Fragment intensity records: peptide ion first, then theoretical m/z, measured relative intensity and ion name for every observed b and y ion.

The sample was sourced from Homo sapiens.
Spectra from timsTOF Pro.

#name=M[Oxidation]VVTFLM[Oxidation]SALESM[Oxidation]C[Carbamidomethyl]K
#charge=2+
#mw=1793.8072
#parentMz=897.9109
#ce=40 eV
m/z (Th);INTENSITY [%];Ion
1548.711;26;y13
1449.642;31;y12
1348.595;6;y11
1201.526;6;y10
1125.568;9;b10
1088.442;6;y9
1012.484;19;b9
941.447;15;b8
941.407;37;y8
854.415;16;b7
854.375;36;y7
783.338;18;y6
707.380;75;b6
670.253;51;y5
594.296;22;b5
541.211;31;y4
454.179;27;y3
447.227;65;b4
346.180;100;b3
307.143;6;y2
247.111;40;b2

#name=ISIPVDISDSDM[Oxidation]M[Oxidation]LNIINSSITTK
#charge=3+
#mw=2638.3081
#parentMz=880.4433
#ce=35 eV
m/z (Th);INTENSITY [%];Ion
1549.712;78;b14
1350.730;25;y12
1203.694;73;y11
1163.561;44;y21^2+
1090.610;76;y10
951.445;93;y17^2+
863.483;100;y8
750.399;76;y7
738.440;93;b7
636.356;20;y6
510.329;92;b5
411.260;63;b4

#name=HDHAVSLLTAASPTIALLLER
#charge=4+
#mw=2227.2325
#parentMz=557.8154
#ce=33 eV
m/z (Th);INTENSITY [%];Ion
1203.612;20;b12
928.583;9;y8
884.533;8;y17^2+
873.458;29;b8
827.535;77;y7
760.374;17;b7
714.451;45;y6
647.290;44;b6
643.414;55;y5
560.258;38;b5
530.330;8;y4
523.275;83;b10^2+
461.189;56;b4
437.233;51;b8^2+
417.246;46;y3
390.152;32;b3
380.690;100;b7^2+
324.148;61;b6^2+
280.632;38;b5^2+
253.093;53;b2

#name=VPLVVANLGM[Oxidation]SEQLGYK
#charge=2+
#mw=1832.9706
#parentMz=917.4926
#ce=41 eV
m/z (Th);INTENSITY [%];Ion
1524.809;11;b15
1524.773;27;y14
1425.704;49;y13
1326.636;37;y12
1255.599;45;y11
1141.556;10;y10
1028.472;43;y9
1010.570;11;b10
971.450;10;y8
863.535;91;b9
824.415;52;y7
806.513;80;b8
737.383;70;y6
693.429;76;b7
608.340;62;y5
579.386;60;b6
508.349;100;b5
480.282;92;y4
409.281;96;b4
367.198;76;y3
310.213;97;b3
310.176;56;y2
197.128;85;b2

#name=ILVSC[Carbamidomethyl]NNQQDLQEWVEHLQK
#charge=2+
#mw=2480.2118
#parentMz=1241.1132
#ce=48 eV
m/z (Th);INTENSITY [%];Ion
1068.547;70;y8
1057.510;38;b9
939.505;62;y7
929.451;52;b8
753.425;14;y6
687.349;45;b6
654.357;78;y5
573.307;49;b5
525.314;100;y4
388.255;33;y3
275.171;82;y2